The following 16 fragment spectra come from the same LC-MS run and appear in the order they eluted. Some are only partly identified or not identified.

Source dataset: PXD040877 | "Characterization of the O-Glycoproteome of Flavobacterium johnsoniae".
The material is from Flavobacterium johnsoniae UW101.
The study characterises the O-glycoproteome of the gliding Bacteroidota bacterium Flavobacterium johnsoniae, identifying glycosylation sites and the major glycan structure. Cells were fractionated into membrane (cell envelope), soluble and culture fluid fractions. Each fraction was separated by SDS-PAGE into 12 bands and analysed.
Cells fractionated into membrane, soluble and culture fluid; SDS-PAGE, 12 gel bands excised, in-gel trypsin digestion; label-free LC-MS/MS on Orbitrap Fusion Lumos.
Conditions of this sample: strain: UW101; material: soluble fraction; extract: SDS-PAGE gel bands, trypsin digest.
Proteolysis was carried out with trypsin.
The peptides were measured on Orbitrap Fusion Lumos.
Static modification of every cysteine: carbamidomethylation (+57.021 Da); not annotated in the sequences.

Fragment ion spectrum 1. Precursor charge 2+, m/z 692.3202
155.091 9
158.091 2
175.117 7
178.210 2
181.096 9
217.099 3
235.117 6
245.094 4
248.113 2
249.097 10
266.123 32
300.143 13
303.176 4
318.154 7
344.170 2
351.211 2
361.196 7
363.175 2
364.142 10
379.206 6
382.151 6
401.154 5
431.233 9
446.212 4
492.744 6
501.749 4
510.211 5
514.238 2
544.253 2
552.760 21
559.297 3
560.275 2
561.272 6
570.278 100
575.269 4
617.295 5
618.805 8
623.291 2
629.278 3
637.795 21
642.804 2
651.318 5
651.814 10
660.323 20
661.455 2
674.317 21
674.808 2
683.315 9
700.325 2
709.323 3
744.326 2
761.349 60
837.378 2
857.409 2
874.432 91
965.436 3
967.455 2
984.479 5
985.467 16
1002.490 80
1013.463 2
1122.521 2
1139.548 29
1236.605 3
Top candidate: M[Oxidation]PHQLSGGEQQR, probability 0.99
Bond coverage: 11 of 11
Peak annotations: 175.117 y1 | 303.176 y2 | 431.233 y3 | 560.275 y4 | 617.295 y5 | 674.317 y6 | 761.349 y7 | 874.432 y8 | 1002.490 y9 | 501.749 y9(2+) | 1139.548 y10 | 570.278 y10(2+) | 1236.605 y11 | 618.805 y11(2+) | 245.094 b2 | 382.151 b3 | 510.211 b4 | 623.291 b5 | 158.091 y1-NH3 | 744.326 y7-NH3 | 857.409 y8-NH3 | 984.479 y9-H2O | 985.467 y9-NH3 | 492.744 y9-H2O(2+) | 1122.521 y10-NH3 | 561.272 y10-H2O(2+) | 181.096 b2-CH4SO | 318.154 b3-CH4SO | 364.142 b3-H2O | 446.212 b4-CH4SO | 559.297 b5-CH4SO | 217.099 a2 | 660.323 prec-CH4SO(2+) | 683.315 prec-H2O(2+) | 235.117 PH internal | 266.123 HQ internal | 363.175 PHQ internal | 379.206 HQL internal

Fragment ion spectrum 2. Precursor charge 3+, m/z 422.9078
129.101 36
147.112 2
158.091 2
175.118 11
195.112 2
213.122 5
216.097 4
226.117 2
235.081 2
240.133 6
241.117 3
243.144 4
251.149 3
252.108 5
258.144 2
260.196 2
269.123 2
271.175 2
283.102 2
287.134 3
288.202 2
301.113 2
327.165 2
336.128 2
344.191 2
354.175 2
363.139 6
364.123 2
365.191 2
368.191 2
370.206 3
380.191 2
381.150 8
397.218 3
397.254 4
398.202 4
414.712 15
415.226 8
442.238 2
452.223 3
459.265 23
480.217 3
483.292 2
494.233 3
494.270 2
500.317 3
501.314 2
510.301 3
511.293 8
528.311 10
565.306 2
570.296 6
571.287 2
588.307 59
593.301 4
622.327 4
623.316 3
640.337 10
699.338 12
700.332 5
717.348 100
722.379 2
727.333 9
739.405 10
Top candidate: KNTAIVENHLK, probability 0.99
Bond coverage: 9 of 10
Peak annotations: 147.112 y1 | 260.196 y2 | 397.254 y3 | 511.293 y4 | 640.337 y5 | 739.405 y6 | 370.206 y6(2+) | 243.144 b2 | 344.191 b3 | 415.226 b4 | 528.311 b5 | 129.101 y1-H2O | 494.270 y4-NH3 | 622.327 y5-H2O | 623.316 y5-NH3 | 722.379 y6-NH3 | 226.117 b2-NH3 | 327.165 b3-NH3 | 397.218 b4-H2O | 398.202 b4-NH3 | 510.301 b5-H2O | 500.317 a5

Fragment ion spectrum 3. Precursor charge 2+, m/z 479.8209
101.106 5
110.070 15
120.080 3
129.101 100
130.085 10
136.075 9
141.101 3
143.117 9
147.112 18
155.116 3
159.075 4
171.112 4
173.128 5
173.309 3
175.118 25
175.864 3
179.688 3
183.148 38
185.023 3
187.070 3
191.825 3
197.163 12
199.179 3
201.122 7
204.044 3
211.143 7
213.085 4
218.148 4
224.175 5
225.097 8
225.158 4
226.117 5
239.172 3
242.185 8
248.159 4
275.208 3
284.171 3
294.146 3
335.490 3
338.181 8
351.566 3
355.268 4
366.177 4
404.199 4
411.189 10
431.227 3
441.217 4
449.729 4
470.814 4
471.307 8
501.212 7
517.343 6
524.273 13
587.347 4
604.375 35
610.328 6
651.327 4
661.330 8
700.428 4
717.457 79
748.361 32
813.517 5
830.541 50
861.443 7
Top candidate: KLLSTIKR, probability 0.99
Bond coverage: 5 of 7
Peak annotations: 175.118 y1 | 517.343 y4 | 604.375 y5 | 717.457 y6 | 830.541 y7 | 242.185 b2 | 355.268 b3 | 587.347 y5-NH3 | 700.428 y6-NH3 | 813.517 y7-NH3 | 224.175 b2-H2O | 225.158 b2-NH3 | 101.106 a1 | 470.814 prec-H2O(2+) | 471.307 prec-NH3(2+)

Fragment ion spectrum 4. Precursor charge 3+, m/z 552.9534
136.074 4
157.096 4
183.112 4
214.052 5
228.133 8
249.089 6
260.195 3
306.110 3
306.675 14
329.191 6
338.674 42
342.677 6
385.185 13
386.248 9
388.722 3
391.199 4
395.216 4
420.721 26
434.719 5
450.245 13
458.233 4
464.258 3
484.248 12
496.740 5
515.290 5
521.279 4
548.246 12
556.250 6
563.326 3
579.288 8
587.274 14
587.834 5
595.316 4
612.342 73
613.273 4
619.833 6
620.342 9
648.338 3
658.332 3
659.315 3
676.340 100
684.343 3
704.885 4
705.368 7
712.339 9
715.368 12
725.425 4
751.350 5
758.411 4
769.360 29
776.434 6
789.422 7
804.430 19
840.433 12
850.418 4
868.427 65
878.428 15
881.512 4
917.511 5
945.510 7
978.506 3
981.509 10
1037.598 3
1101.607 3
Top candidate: TM[Oxidation]GIHGVGVIPEM[Oxidation]RK, probability 0.99
Bond coverage: 11 of 14
Peak annotations: 450.245 y3 | 579.288 y4 | 676.340 y5 | 338.674 y5(2+) | 789.422 y6 | 395.216 y6(2+) | 945.510 y8 | 1101.607 y10 | 619.833 y11(2+) | 704.885 y13(2+) | 249.089 b2 | 306.110 b3 | 556.250 b5 | 613.273 b6 | 712.339 b7 | 769.360 b8 | 385.185 b8(2+) | 868.427 b9 | 434.719 b9(2+) | 981.509 b10 | 386.248 y3-CH4SO | 515.290 y4-CH4SO | 612.342 y5-CH4SO | 658.332 y5-H2O | 659.315 y5-NH3 | 306.675 y5-CH4SO(2+) | 725.425 y6-CH4SO | 881.512 y8-CH4SO | 464.258 y8-H2O(2+) | 1037.598 y10-CH4SO | 587.834 y11-CH4SO(2+) | 648.338 b7-CH4SO | 751.350 b8-H2O | 804.430 b9-CH4SO | 850.418 b9-H2O | 917.511 b10-CH4SO | 684.343 a7 | 840.433 a9 | 157.096 GV internal

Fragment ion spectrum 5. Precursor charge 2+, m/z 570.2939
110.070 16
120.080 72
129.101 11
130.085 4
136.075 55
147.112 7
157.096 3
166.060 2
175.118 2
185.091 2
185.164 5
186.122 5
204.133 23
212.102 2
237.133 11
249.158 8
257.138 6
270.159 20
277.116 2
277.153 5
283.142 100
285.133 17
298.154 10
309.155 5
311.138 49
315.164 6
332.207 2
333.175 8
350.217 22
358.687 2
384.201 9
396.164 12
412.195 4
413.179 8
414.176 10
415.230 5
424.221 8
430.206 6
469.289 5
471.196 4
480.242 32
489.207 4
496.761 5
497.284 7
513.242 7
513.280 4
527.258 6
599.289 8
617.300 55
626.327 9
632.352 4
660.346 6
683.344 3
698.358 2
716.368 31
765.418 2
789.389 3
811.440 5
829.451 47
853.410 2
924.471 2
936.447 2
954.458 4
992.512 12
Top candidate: FYLVHFEGK, probability 0.99
Bond coverage: 8 of 8
Peak annotations: 147.112 y1 | 204.133 y2 | 333.175 y3 | 480.242 y4 | 617.300 y5 | 309.155 y5(2+) | 716.368 y6 | 358.687 y6(2+) | 829.451 y7 | 415.230 y7(2+) | 992.512 y8 | 496.761 y8(2+) | 311.138 b2 | 424.221 b3 | 660.346 b5 | 936.447 b7 | 129.101 y1-H2O | 130.085 y1-NH3 | 186.122 y2-H2O | 315.164 y3-H2O | 599.289 y5-H2O | 698.358 y6-H2O | 811.440 y7-H2O | 283.142 a2 | 632.352 a5 | 237.133 VH internal | 249.158 YL-CO internal | 257.138 HF-CO internal | 277.116 FE internal | 277.153 YL internal | 285.133 HF internal | 350.217 LVH internal | 384.201 VHF internal | 396.164 HFE-H2O internal | 414.176 HFE internal | 471.196 HFEG internal | 497.284 LVHF internal | 513.242 VHFE internal | 513.280 YLVH internal | 110.070 immonium H | 120.080 immonium F | 136.075 immonium Y

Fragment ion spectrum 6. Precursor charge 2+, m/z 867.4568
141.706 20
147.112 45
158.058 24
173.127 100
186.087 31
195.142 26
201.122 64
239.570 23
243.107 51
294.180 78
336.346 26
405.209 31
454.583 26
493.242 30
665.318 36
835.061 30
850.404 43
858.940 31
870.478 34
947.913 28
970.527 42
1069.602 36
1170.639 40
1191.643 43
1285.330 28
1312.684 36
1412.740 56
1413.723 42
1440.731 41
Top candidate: SLINDGRLTVEGGQFK, probability 0.90
Bond coverage: 7 of 15
Peak annotations: 147.112 y1 | 294.180 y2 | 665.318 y6 | 1191.643 y11 | 201.122 b2 | 970.527 b9 | 1069.602 b10 | 1312.684 b13 | 1440.731 b14 | 405.209 y3-NH3 | 173.127 a2 | 1412.740 a14 | 858.940 prec-NH3(2+) | 186.087 GQ internal | 243.107 GGQ internal

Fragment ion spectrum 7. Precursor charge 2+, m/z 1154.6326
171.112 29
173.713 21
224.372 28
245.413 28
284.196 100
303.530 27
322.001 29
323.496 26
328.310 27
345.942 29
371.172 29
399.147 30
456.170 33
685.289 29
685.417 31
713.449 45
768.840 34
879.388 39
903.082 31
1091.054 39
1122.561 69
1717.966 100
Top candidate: GIIFCPISEAIKEHPELVKK, probability 0.60; something else, probability 0.40
Peak annotations: 713.449 y6 | 1717.966 y15 | 171.112 b2 | 284.196 b3 | 371.172 CPI internal

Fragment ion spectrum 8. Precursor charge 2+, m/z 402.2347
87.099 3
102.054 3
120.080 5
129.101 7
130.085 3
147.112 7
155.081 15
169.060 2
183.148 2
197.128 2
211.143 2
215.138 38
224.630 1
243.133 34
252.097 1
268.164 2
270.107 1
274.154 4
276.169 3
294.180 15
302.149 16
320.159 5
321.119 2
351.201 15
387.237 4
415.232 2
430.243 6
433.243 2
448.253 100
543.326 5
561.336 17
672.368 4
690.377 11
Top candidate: IEIPGFK, probability 0.60; LELPGFK, probability 0.35
Peak annotations for the first candidate: 147.112 y1 | 294.180 y2 | 351.201 y3 | 448.253 y4 | 224.630 y4(2+) | 561.336 y5 | 690.377 y6 | 243.133 b2 | 129.101 y1-H2O | 130.085 y1-NH3 | 276.169 y2-H2O | 430.243 y4-H2O | 672.368 y6-H2O | 215.138 a2 | 155.081 PG internal | 183.148 IP-CO internal | 211.143 IP internal | 268.164 IPG internal | 302.149 PGF internal | 415.232 IPGF internal | 102.054 immonium E | 120.080 immonium F

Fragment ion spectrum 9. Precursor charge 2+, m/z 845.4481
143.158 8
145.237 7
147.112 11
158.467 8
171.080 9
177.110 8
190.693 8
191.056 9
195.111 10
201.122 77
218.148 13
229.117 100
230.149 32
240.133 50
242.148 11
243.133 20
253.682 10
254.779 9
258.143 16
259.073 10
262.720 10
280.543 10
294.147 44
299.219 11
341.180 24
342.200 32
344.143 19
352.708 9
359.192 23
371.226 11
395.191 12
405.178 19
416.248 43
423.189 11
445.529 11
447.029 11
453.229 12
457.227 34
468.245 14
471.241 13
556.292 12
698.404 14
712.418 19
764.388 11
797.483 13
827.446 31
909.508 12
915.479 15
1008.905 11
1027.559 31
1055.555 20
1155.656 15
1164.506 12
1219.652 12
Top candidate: DLIEKLDVELVEM[Oxidation]K, probability 0.99
Bond coverage: 10 of 13
Peak annotations: 147.112 y1 | 294.147 y2 | 423.189 y3 | 764.388 y6 | 1219.652 y10 | 229.117 b2 | 342.200 b3 | 471.241 b4 | 712.418 b6 | 827.446 b7 | 1055.555 b9 | 230.149 y2-CH4SO | 359.192 y3-CH4SO | 405.178 y3-H2O | 1155.656 y10-CH4SO | 453.229 b4-H2O | 201.122 a2 | 1027.559 a9 | 240.133 EK-H2O internal | 243.133 IE internal | 258.143 EK internal | 344.143 DVE internal | 371.226 IEK internal | 457.227 LDVE internal

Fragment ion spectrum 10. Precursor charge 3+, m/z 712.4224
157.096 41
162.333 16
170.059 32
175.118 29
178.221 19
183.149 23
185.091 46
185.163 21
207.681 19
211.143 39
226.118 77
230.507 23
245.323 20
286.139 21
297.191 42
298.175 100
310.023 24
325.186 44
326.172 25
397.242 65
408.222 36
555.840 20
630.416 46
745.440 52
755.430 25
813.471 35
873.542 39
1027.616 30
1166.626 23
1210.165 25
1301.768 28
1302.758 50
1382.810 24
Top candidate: SPIVIPAGVTVEVKDGIITVK, probability 0.90
Bond coverage: 8 of 20
Peak annotations: 630.416 y6 | 745.440 y7 | 873.542 y8 | 1301.768 y12 | 813.471 y16(2+) | 185.091 b2 | 298.175 b3 | 397.242 b4 | 1382.810 y13-H2O | 157.096 a2 | 183.149 PI-CO internal | 211.143 PI internal | 226.118 PAG internal | 286.139 DGI internal | 325.186 PAGV internal

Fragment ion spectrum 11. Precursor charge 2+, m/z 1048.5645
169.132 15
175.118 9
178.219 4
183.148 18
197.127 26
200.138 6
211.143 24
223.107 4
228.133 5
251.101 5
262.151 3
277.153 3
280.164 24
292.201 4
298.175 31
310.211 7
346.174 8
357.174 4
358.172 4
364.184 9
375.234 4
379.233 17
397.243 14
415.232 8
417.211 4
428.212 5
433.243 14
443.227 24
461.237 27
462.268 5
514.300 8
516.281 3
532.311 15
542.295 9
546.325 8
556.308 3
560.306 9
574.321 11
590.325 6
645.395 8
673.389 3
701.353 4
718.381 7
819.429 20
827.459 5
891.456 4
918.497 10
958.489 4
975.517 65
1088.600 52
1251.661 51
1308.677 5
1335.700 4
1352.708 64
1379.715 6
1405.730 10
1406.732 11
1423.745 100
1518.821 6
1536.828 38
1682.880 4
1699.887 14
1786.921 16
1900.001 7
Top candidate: VPLSYIATYLGVTQQSLSR, probability 0.99
Bond coverage: 17 of 18
Peak annotations: 175.118 y1 | 262.151 y2 | 375.234 y3 | 462.268 y4 | 590.325 y5 | 718.381 y6 | 819.429 y7 | 918.497 y8 | 975.517 y9 | 1088.600 y10 | 1251.661 y11 | 1352.708 y12 | 1423.745 y13 | 1536.828 y14 | 1699.887 y15 | 1786.921 y16 | 1900.001 y17 | 197.127 b2 | 310.211 b3 | 397.243 b4 | 560.306 b5 | 673.389 b6 | 701.353 y6-NH3 | 958.489 y9-NH3 | 1405.730 y13-H2O | 1406.732 y13-NH3 | 1518.821 y14-H2O | 1682.880 y15-NH3 | 292.201 b3-H2O | 379.233 b4-H2O | 542.295 b5-H2O | 827.459 b8-H2O | 169.132 a2 | 532.311 a5 | 645.395 a6 | 183.148 PL-CO internal | 211.143 PL internal | 223.107 SY-CO internal | 251.101 SY internal | 277.153 YI internal | 280.164 PLS-H2O internal | 298.175 PLS internal | 346.174 LSY-H2O internal | 358.172 TQQ internal | 364.184 LSY internal | 433.243 YLGV internal | 461.237 PLSY internal | 574.321 PLSYI internal

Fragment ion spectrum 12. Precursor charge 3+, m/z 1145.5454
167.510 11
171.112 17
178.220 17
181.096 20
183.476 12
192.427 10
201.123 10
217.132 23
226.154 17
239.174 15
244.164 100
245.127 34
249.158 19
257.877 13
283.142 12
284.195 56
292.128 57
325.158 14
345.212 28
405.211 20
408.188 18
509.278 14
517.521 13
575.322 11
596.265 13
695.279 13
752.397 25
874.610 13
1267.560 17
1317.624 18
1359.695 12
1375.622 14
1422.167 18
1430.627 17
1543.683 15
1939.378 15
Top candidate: GIIYQIDFETEDNRLFYVESYSPFYTPK, probability 0.90
Bond coverage: 7 of 27
Peak annotations: 244.164 y2 | 345.212 y3 | 752.397 y6 | 1317.624 y11 | 171.112 b2 | 284.195 b3 | 575.322 b5 | 226.154 y2-H2O | 1422.167 y23-NH3(2+) | 405.211 IYQ internal | 408.188 PFY internal

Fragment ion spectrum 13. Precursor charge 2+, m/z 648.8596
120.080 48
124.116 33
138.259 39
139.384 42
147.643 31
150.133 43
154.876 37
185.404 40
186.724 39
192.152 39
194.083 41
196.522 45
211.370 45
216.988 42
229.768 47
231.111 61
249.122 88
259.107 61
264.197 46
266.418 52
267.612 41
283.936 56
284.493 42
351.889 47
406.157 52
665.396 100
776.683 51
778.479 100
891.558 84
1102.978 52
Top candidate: EFELLTYLIR, probability 0.90
Bond coverage: 3 of 9
Peak annotations: 665.396 y5 | 778.479 y6 | 891.558 y7 | 406.157 b3 | 259.107 b2-H2O | 249.122 a2 | 120.080 immonium F

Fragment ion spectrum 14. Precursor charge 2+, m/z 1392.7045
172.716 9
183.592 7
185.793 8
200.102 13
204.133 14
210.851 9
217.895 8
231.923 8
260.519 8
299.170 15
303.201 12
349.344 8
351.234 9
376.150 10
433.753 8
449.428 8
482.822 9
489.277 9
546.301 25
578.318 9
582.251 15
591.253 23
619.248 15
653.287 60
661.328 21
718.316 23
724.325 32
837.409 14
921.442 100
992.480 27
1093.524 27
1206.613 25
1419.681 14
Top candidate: QAVADNAALFLSYTIITAPYDGWVGK, probability 0.90
Bond coverage: 11 of 25
Peak annotations: 204.133 y2 | 303.201 y3 | 489.277 y4 | 546.301 y5 | 661.328 y6 | 921.442 y8 | 992.480 y9 | 1093.524 y10 | 1206.613 y11 | 200.102 b2 | 299.170 b3 | 582.251 b6-NH3 | 653.287 b7-NH3 | 724.325 b8-NH3 | 837.409 b9-NH3 | 376.150 PYD internal | 619.248 PYDGW internal | 718.316 PYDGWV internal

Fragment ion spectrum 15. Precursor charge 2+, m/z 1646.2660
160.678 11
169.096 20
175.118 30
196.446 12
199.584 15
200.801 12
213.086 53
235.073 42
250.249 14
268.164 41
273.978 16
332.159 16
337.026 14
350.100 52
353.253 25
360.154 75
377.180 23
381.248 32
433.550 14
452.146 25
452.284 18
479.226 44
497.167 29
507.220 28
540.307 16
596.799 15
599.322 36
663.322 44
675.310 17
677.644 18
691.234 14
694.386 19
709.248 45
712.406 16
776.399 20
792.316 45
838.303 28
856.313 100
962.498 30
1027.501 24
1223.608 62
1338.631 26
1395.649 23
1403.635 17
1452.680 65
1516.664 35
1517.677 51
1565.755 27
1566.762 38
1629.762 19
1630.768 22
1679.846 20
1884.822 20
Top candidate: M[Oxidation]SDPDFFPAVIANQILGGDFNSYLNM[Oxidation]NLR, probability 0.90
Bond coverage: 9 of 28
Peak annotations: 175.118 y1 | 663.322 y5 | 776.399 y6 | 1516.664 y13 | 1629.762 y14 | 235.073 b2 | 350.100 b3 | 709.248 b6 | 856.313 b7 | 599.322 y5-CH4SO | 712.406 y6-CH4SO | 962.498 y8-CH4SO | 1223.608 y10-CH4SO | 1338.631 y11-CH4SO | 1395.649 y12-CH4SO | 1452.680 y13-CH4SO | 1565.755 y14-CH4SO | 691.234 b6-H2O | 792.316 b7-CH4SO | 838.303 b7-H2O | 268.164 PAV internal | 360.154 PDF internal | 381.248 PAVI internal | 452.284 PAVIA internal | 507.220 PDFF internal | 675.310 PDFFPA internal | 1517.677 y13+i | 1566.762 y14-CH4SO+i | 1630.768 y14+i

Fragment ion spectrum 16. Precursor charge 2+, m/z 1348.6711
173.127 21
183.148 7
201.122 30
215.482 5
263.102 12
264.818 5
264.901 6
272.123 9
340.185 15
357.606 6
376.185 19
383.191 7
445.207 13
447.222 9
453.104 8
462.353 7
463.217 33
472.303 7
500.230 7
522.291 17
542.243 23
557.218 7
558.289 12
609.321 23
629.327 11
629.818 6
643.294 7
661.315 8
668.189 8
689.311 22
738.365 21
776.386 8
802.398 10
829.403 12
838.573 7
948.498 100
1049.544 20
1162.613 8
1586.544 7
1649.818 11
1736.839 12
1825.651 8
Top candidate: SIFDIAEALSGSDLDLTPIESDFIK, probability 0.90
Bond coverage: 10 of 24
Peak annotations: 522.291 y4 | 609.321 y5 | 738.365 y6 | 948.498 y8 | 1049.544 y9 | 1649.818 y15 | 1736.839 y16 | 201.122 b2 | 463.217 b4 | 776.386 b7 | 445.207 b4-H2O | 558.289 b5-H2O | 629.327 b6-H2O | 829.403 b8-H2O | 173.127 a2 | 263.102 FD internal | 272.123 AEA internal | 340.185 PIE internal | 376.185 IFD internal | 447.222 FDIA internal | 542.243 PIESD internal | 689.311 PIESDF internal